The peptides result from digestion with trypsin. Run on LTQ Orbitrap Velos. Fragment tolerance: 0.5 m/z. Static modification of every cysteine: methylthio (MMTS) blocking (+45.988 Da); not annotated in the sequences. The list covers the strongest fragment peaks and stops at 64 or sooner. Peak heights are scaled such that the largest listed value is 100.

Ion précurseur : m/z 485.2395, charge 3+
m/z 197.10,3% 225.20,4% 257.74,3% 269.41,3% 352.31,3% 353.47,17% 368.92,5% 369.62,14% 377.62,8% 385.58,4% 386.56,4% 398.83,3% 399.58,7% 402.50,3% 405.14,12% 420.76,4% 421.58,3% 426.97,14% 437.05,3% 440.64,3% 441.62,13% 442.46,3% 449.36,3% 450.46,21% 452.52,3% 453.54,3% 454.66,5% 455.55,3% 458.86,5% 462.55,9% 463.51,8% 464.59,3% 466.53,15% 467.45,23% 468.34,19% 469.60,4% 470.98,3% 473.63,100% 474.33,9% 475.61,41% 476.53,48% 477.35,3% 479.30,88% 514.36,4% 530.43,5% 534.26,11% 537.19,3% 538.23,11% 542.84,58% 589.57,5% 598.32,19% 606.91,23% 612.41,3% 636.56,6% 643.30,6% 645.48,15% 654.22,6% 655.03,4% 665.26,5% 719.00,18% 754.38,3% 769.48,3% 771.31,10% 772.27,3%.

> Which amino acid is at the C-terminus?
Lysine, i.e. K.

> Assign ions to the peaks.
y4 514.36 | y5 +E 643.30 | y6 +Q 771.31 | y7 2+ +Q 450.46 | y9 2+ +NA 542.84 | y10 2+ +Q 606.91 | y10 3+ 405.14 | b5-NH3 538.23 | b11-H2O 2+ 645.48 | precursor-H2O 3+ 479.30 | y6 isotope 772.27

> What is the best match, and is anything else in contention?
1. QLQNAQQEHTEK [confident]

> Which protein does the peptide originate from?
Coiled-coil domain-containing protein 6 (BEMITA_LOCUS11933, A0A9P0F805), residues 245 to 256.